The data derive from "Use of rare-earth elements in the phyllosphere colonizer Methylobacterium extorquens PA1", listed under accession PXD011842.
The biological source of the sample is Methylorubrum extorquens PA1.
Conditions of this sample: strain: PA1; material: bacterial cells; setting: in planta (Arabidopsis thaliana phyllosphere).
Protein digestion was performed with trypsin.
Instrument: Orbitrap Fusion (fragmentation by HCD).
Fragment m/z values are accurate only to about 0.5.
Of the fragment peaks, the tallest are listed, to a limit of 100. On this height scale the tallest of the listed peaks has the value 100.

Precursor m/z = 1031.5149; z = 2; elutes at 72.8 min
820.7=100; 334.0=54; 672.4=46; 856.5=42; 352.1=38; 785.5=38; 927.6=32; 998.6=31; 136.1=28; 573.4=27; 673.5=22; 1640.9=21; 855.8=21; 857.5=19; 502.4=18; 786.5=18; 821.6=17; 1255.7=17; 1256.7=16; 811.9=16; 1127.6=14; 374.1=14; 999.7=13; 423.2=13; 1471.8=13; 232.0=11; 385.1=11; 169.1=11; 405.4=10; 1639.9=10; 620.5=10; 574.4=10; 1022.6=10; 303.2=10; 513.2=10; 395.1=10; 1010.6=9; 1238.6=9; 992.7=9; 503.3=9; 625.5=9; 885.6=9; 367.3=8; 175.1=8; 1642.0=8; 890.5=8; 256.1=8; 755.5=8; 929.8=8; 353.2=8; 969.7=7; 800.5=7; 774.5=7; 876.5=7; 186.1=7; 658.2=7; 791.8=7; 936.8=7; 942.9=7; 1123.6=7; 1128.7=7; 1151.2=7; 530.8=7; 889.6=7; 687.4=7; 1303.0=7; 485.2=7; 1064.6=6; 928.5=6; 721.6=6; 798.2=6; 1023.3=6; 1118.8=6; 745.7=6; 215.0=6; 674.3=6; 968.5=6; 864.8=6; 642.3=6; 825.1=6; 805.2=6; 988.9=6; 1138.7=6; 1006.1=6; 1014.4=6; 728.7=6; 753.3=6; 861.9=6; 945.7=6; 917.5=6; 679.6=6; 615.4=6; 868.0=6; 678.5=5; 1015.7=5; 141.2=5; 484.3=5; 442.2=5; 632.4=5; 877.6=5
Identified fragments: y1 at 175.1, y2 at 232.0, y3 at 303.2, y4 at 374.1, y6 at 573.4, y7 at 672.4, y8 at 785.5, y9 at 856.5, y10 at 927.6, y11 at 998.6, y12 at 1127.6, y13 at 1255.7, y15 at 1471.8, y17 at 1639.9, y17++ at 820.7, b3 at 352.1, b4 at 423.2, b10 at 1064.6, y5-H2O at 484.3, y5-NH3 at 485.2, y13-NH3 at 1238.6, b9-H2O at 917.5, a4 at 395.1, y5 or b5-H2O at 502.4, precursor-H2O++ at 1022.6, immonium Y at 136.1, b3 isotope at 353.2, y6 isotope at 574.4, y7 isotope at 673.5, y8 isotope at 786.5, y9 isotope at 857.5, y10 isotope at 928.5, y11 isotope at 999.7, y12 isotope at 1128.7, y13 isotope at 1256.7
Interpretation: TSYAPASEQEAAAIVAQAAGR
Match confidence: confident, 99%
PTMs: none; Elemental formula: C87H140N26O32; Explained intensity: 55%; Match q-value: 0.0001; Protein match: Glycolate oxidase subunit GlcE (glcE, A0AAX3WJ12); Position in protein: 2-22; Protein's organism: Methylorubrum extorquens; Residues the ladder does not order: T1-Y3, P5-A6, S7-E8, A16-Q17